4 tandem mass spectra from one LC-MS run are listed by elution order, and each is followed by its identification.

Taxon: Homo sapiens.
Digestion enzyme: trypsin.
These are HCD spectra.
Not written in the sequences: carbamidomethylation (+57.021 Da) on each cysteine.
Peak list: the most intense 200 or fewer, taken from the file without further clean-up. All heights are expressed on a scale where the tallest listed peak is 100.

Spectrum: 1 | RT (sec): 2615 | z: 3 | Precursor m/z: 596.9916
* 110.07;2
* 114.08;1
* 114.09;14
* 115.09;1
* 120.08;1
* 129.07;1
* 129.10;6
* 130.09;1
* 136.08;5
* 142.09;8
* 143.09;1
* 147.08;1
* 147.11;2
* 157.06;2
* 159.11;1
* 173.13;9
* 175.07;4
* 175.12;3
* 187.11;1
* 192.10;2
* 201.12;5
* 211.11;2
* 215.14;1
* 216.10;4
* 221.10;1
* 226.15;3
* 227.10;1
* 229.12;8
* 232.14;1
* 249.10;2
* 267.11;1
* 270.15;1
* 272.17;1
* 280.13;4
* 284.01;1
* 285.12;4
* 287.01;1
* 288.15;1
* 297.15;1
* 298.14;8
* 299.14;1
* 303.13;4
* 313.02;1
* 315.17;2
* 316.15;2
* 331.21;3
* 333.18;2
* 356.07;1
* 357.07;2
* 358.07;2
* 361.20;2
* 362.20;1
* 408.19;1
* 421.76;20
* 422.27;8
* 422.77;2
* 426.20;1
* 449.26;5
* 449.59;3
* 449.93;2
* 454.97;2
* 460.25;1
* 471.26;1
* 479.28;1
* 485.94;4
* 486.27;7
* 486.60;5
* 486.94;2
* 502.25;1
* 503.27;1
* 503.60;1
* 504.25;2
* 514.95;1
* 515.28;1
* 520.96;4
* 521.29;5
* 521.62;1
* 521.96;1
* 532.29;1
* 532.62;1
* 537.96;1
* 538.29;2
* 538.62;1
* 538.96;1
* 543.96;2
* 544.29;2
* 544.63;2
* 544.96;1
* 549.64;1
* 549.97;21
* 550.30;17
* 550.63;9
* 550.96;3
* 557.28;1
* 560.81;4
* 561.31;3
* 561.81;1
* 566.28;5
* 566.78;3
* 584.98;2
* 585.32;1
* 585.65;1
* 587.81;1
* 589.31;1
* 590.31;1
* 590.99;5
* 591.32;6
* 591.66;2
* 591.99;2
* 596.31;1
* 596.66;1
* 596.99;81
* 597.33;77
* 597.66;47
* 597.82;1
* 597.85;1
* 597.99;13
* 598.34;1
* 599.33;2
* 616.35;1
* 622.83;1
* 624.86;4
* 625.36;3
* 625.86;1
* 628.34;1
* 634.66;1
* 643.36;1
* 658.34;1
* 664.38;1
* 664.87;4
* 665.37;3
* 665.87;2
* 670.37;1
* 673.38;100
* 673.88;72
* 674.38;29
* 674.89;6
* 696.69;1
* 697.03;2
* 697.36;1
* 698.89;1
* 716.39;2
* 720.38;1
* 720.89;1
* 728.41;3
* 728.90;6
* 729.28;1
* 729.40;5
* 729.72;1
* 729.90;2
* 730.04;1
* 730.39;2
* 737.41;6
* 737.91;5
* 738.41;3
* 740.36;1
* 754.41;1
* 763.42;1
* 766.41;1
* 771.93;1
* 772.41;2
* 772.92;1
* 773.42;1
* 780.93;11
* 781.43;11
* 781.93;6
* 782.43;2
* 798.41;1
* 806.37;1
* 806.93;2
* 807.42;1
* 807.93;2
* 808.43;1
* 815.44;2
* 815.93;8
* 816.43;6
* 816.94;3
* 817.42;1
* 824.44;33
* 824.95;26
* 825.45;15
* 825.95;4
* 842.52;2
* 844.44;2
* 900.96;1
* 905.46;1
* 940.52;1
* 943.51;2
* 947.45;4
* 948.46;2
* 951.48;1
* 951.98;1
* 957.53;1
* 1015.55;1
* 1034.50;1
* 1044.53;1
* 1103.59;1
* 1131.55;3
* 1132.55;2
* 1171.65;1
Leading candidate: [Acetyl]-VSSQPKYDLIREVGR [0.99]
Mods: acetylation on the N-terminus | Elemental formula: C78H129N23O25
Identified fragments:
ion	m/z
a1	114.09
a1 13C	115.09
immonium Y	136.08
b1	142.09
b1 13C	143.09
int. SS-CO	147.08
int. SS-H2O	157.06
int. SS	175.07
y1	175.12
a2	201.12
b2-H2O	211.11
int. SQ	216.10
int. PK	226.15
b2	229.12
y2	232.14
int. SSQ-H2O	285.12
a3	288.15
b3-H2O	298.14
b3-H2O 13C	299.14
int. SSQ	303.13
b3	316.15
y3	331.21
y7^2	421.76
y7^2 13C	422.27
y7^2 13C2	422.77
b4-H2O	426.20
y4	460.25
y8^2	479.28
int. PKYD	504.25
y13^3	520.96
y13^3 13C	521.29
y13^3 13C2	521.62
y13^3 13C3	521.96
y14^3	549.97
y14^3 13C	550.30
y14^3 13C2	550.63
y14^3 13C3	550.96
y9^2	560.81
y9^2 13C	561.31
y9^2 13C2	561.81
p-H2O^3	590.99
p-H2O^3 13C	591.32
p-H2O^3 13C2	591.66
p-H2O^3 13C3	591.99
p^3	596.99
p^3 13C	597.33
p^3 13C2	597.66
p^3 13C3	597.99
y5-NH3	599.33
y5	616.35
y10^2	624.86
y10^2 13C	625.36
y10^2 13C2	625.86
y11-H2O^2	664.38
y11-NH3^2	664.87
y11-NH3^2 13C	665.37
y11-NH3^2 13C2	665.87
y11^2	673.38
y11^2 13C	673.88
y11^2 13C2	674.38
y11^2 13C3	674.89
y12-H2O^2	728.41
y12-NH3^2	728.90
y12-NH3^2 13C	729.40
y12-NH3^2 13C2	729.90
y12-NH3^2 13C3	730.39
y12^2	737.41
y12^2 13C	737.91
y12^2 13C2	738.41
y13-NH3^2	772.41
y13-NH3^2 13C	772.92
y13-NH3^2 13C2	773.42
y13^2	780.93
y13^2 13C	781.43
y13^2 13C2	781.93
y13^2 13C3	782.43
b14^2	807.93
b14^2 13C	808.43
y14-H2O^2	815.44
y14-NH3^2	815.93
y14-NH3^2 13C	816.43
y14-NH3^2 13C2	816.94
y14^2	824.44
y14^2 13C	824.95
y14^2 13C2	825.45
y14^2 13C3	825.95
y7	842.52
y8-NH3	940.52
b8	947.45
b8 13C	948.46
y9-NH3	1103.59

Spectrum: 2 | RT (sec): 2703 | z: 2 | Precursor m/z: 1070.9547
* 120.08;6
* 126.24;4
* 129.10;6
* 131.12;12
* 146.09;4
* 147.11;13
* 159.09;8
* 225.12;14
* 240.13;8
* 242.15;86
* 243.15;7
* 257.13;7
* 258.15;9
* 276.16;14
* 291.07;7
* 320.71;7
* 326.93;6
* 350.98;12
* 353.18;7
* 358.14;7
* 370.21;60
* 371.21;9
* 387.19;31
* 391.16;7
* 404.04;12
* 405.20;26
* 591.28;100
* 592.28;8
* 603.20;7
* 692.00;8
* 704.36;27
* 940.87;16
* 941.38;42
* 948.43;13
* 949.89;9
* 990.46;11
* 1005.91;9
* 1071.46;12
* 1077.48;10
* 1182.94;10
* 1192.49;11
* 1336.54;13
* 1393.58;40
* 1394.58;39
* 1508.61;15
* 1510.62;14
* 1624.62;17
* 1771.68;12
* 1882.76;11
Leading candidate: IQQFDDGGSDEEDIWEEK selected as M+1 [0.90]
Mods: none | Elemental formula: C91H130N22O38
Identified fragments:
ion	m/z
immonium F	120.08
y1-H2O	129.10
y1	147.11
immonium W	159.09
b2-NH3	225.12
b2	242.15
b2 13C	243.15
int. QQ	257.13
y2-H2O	258.15
y2	276.16
b3-NH3	353.18
b3	370.21
b3 13C	371.21
y3-H2O	387.19
int. QFD	391.16
y3	405.20
y4	591.28
y4 13C	592.28
y5	704.36
y16-H2O^2	940.87
y16-NH3^2	941.38
y7	948.43
y16^2	949.89
y8	1077.48
b11	1192.49
y11	1336.54
y12	1393.58
y12 13C	1394.58
y13	1508.61

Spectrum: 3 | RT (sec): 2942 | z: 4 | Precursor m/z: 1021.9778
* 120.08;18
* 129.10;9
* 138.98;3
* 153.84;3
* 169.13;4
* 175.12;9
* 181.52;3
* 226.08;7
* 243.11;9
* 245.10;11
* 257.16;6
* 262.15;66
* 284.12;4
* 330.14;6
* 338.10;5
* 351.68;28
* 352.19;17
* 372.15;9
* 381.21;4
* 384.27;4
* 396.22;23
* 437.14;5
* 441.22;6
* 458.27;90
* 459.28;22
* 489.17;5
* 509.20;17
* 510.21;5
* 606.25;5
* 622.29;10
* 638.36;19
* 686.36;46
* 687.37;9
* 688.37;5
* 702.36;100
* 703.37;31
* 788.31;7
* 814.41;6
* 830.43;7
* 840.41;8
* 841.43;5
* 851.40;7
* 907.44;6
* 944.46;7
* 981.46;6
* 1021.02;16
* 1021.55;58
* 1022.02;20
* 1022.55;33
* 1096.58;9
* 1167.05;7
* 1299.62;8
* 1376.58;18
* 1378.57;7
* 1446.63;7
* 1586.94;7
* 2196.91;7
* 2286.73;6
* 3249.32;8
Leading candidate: QNEPGLQTEDVQKPPLQMDNSVFLDDDSNQPM[Oxidation]PVSR [0.90]
Mods: oxidation on M32 | Elemental formula: C171H270N48O64S2
Identified fragments:
ion	m/z
immonium F	120.08
y1	175.12
b2-NH3	226.08
b2	243.11
int. PM[Oxidation]	245.10
int. QK	257.16
y2	262.15
int. EPG	284.12
int. SNQ	330.14
y6^2	351.68
y6^2 13C	352.19
b3	372.15
int. PGLQ	396.22
int. PM[Oxidation]PV	441.22
y4	458.27
y4 13C	459.28
int. QMDN	489.17
b5-NH3	509.20
b6-NH3	622.29
y6-CH4SO	638.36
y6	702.36
y6 13C	703.37
y7	830.43
b8-NH3	851.40
y8	944.46
b21-NH3^2	1167.05
y12	1376.58

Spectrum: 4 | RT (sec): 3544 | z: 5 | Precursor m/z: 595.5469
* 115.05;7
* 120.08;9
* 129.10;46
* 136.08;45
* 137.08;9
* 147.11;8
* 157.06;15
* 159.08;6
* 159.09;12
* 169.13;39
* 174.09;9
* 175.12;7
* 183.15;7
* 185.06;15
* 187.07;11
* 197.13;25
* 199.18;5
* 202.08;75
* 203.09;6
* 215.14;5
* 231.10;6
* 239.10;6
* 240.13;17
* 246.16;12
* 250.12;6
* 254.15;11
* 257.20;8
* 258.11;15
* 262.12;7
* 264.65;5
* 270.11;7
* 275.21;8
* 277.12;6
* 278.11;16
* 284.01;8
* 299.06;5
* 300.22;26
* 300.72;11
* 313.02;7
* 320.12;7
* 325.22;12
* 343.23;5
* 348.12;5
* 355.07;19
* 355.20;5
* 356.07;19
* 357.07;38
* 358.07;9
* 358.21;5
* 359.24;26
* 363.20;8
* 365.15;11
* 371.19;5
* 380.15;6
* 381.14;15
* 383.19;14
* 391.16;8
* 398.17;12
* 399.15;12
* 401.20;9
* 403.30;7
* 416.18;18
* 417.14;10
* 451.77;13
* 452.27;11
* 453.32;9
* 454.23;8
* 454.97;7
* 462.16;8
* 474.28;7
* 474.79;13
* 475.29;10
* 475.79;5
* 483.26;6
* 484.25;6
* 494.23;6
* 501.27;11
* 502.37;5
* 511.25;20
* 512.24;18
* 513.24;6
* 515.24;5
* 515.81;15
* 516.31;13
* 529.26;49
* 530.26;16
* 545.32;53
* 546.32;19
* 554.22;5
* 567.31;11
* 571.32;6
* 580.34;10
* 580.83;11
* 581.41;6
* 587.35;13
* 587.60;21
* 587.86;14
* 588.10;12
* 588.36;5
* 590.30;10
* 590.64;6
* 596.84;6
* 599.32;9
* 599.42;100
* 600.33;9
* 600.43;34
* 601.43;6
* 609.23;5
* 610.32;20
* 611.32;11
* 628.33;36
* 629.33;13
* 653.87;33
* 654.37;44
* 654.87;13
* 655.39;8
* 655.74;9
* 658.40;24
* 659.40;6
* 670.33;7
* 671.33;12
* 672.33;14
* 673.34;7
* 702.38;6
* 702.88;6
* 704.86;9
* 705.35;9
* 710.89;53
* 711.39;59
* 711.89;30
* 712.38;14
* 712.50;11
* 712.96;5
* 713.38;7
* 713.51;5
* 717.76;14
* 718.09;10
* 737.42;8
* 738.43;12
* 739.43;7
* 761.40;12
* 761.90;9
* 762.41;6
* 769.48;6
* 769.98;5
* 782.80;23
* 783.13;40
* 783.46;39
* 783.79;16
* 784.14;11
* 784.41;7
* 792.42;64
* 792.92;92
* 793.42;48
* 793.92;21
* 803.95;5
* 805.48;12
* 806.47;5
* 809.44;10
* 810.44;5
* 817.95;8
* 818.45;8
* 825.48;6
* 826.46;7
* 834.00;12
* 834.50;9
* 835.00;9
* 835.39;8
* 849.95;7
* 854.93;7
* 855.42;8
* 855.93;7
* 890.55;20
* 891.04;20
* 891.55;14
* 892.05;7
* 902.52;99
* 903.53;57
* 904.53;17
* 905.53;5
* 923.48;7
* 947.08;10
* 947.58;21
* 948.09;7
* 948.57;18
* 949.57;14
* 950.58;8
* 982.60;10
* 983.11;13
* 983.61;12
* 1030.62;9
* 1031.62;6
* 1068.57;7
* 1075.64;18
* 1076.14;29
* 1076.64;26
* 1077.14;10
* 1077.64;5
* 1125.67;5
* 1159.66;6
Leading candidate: QGTEIVPVGEALLENPKMELLIPVKKK [0.90]
Mods: none | Elemental formula: C135H233N33O39S
Identified fragments:
ion	m/z
y1-H2O	129.10
y1	147.11
int. PVG	254.15
y2-H2O	257.20
int. GEA	258.11
b3-NH3	270.11
y2	275.21
y5^2	300.22
y5^2 13C	300.72
int. PVK	325.22
int. GEAL	371.19
int. PVGE	383.19
b4-H2O	398.17
b4-NH3	399.15
int. GTEI	401.20
y3	403.30
b4	416.18
int. PVKK	453.32
int. LENP	454.23
y4	502.37
b5-H2O	511.25
b5-NH3	512.24
b5-NH3 13C	513.24
b5	529.26
b5 13C	530.26
int. PVGEAL	567.31
int. PKMEL	599.32
y5	599.42
a6	600.33
y5 13C	600.43
y5 13C2	601.43
b6-H2O	610.32
b6-H2O 13C	611.32
b6	628.33
b6 13C	629.33
y6	712.50
y6 13C	713.51
y13^2	769.48
y13^2 13C	769.98
y21^3	782.80
y21^3 13C	783.13
y21^3 13C2	783.46
y14-NH3^2	825.48
y14^2	834.00
y14^2 13C	834.50
y14^2 13C2	835.00
y15^2	890.55
y15^2 13C	891.04
y15^2 13C2	891.55
y15^2 13C3	892.05
y16^2	947.08
y16^2 13C	947.58
y17^2	982.60
y17^2 13C	983.11
y17^2 13C2	983.61
y19^2	1075.64
y19^2 13C	1076.14
y19^2 13C2	1076.64
y19^2 13C3	1077.14